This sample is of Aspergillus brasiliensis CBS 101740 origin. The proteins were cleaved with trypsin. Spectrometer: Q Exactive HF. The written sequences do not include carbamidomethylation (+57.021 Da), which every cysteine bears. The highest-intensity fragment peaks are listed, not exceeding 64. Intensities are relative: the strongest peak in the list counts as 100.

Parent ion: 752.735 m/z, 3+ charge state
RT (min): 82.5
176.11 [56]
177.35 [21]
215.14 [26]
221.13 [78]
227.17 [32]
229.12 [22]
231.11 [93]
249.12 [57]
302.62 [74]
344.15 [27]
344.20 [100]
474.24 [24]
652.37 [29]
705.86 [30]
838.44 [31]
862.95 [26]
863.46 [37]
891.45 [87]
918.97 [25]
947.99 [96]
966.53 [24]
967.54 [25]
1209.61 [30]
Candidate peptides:
* FTLLGSVESLQDKWFSATVK - 0.90
Formula: C105H162N24O31 | Intensity explained: 70% | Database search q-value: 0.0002 | Source protein: Dolichyl-diphosphooligosaccharide--protein glycosyltransferase subunit WBP1 (ASPBRDRAFT_54336, A0A1L9ULH1) | Position in protein: 240-259 | Taxon: Aspergillus brasiliensis | Neutral mass: 2255.183 Da
Fragment matches:
* 221.13 = a(2)+
* 227.17 = LL internal
* 229.12 = VE internal
* 231.11 = b(2)-H2O+
* 249.12 = b(2)+
* 344.20 = b(3)-H2O+
* 652.37 = y(6)+
* 838.44 = y(7)+
* 862.95 = y(15)++
* 891.45 = y(16)++
* 947.99 = y(17)++
* 966.53 = y(8)+
* 967.54 = y(8)+ isotope
* 1209.61 = y(10)+